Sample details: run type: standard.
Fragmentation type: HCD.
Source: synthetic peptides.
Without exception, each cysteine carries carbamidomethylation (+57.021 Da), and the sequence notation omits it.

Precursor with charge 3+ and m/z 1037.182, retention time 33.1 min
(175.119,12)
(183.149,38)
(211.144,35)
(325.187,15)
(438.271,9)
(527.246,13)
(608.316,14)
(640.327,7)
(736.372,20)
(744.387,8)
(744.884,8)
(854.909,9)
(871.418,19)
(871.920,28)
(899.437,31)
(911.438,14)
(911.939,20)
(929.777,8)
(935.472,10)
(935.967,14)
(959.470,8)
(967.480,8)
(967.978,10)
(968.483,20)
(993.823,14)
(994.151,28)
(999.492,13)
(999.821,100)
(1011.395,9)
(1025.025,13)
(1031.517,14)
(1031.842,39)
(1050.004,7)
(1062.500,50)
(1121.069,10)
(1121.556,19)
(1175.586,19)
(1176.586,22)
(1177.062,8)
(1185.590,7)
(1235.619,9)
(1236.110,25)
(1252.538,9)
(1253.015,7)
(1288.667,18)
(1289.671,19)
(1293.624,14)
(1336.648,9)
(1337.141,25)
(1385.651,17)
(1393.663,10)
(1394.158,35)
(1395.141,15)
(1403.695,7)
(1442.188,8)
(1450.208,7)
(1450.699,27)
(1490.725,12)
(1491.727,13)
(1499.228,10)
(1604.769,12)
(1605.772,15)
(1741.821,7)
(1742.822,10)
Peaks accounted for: y1 (175.119), y5 (608.316), y6 (736.372), y7 (899.437), y8 (1062.500), y9 (1175.586), y10 (1288.667), y11 (1403.695), y12 (1490.725), y13 (1604.769), y14 (1741.821), y14²⁺ (871.418), y15²⁺ (935.472), y19²⁺ (1121.069), y21²⁺ (1235.619), y23²⁺ (1336.648), y24²⁺ (1393.663), y25²⁺ (1450.208), y26³⁺ (999.492), b2 (211.144), b4 (438.271), b6 (640.327), b17²⁺ (911.438), b18²⁺ (967.978), b24²⁺ (1337.141), y20-NH3²⁺ (1176.586), b14-H2O²⁺ (744.387), b14-NH3²⁺ (744.884), b18-NH3²⁺ (959.470), a2 (183.149), prec-NH3³⁺ (1031.517), int. PLN (325.187), int. PLNSD (527.246), y14²⁺ iso1 (871.920), b17²⁺ iso1 (911.939), y15²⁺ iso1 (935.967), b18²⁺ iso1 (968.483), y21²⁺ iso1 (1236.110), y10 iso1 (1289.671), y12 iso1 (1491.727), y13 iso1 (1605.772), y14 iso1 (1742.822)
Leading candidate: IPLNSDTQGNSIKHNSDLIYYQGNYVR, 99%
Chemical formula: C136H209N39O45 | Bond coverage: 19 of 26 | Order taken from the database: S5-D6, T7-Q8, G9-I12, G23-N24, Y25-V26